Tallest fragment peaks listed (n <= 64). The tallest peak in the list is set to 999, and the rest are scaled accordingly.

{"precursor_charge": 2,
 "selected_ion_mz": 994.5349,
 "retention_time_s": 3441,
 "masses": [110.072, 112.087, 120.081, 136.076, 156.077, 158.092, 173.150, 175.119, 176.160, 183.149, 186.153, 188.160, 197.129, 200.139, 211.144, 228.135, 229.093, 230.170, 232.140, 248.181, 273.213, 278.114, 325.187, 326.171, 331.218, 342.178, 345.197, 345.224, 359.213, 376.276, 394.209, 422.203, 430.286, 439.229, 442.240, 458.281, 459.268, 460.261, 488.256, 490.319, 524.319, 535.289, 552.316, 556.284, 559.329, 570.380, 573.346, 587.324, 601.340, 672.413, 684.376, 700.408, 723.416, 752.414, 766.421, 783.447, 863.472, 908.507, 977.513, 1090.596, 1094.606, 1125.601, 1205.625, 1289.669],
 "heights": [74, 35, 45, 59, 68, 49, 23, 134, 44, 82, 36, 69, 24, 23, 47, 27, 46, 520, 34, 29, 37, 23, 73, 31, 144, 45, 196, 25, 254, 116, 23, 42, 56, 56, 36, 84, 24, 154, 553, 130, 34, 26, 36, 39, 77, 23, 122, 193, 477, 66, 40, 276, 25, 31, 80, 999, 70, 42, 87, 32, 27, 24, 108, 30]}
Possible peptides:
1) (tmt)-EELVYNLDPLNNLGR (confidence 0.99)
PTMs: a TMT 6/10/11-plex tag on the N-terminus
Formula: C85[13C]4H143N22[15N]O28
Theoretical neutral mass: 1987.0577 Da
Precursor error: -1.3 ppm
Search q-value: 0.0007
Protein: Complement C4-B (C4b, P01029)
Position in protein: 938-952
Neutral mass: 1987.055 Da
Order taken from the database: P9-N11
Fragment annotation:
* 783.447 = y7
* 488.256 = b2
* 230.170 = intact tag
* 601.340 = b3
* 700.408 = b4
* 359.213 = b1
* 460.261 = a2
* 331.218 = a1
* 175.119 = y1
* 573.346 = a3
* 1205.625 = b8
* 977.513 = b6
* 183.149 = PL-CO internal
* 766.421 = y7-NH3
* 325.187 = PLN internal
* 863.472 = b5
* 672.413 = a4
* 136.076 = immonium Y
* 439.229 = PLNN internal
* 158.092 = y1-NH3
* 211.144 = PL internal
* 229.093 = NN internal
* 342.178 = LNN internal
* 556.284 = y5-NH3
* 552.316 = PLNNL internal
* 442.240 = y4-NH3
* 112.087 = immonium R-NH3
* 232.140 = y2
* 1090.596 = b7
* 326.171 = LDP internal
* 228.135 = NL internal
* 345.224 = y3
* 459.268 = y4
* 1125.601 = y10
* 278.114 = YN internal
* 200.139 = NL-CO internal

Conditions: The sample derives from Mus musculus. Conditions of this sample: strain: C57BL/6 background; material: tibialis anterior muscle; health: mixed: healthy and Duchenne muscular dystrophy models; time: 80 weeks of age; multiplexed genotypes: wild type, mdx, mdx52 (3 mice each); fraction: IEF fraction 17. Digest: trypsin. The instrument in this experiment was Q Exactive; ions were fragmented by HCD.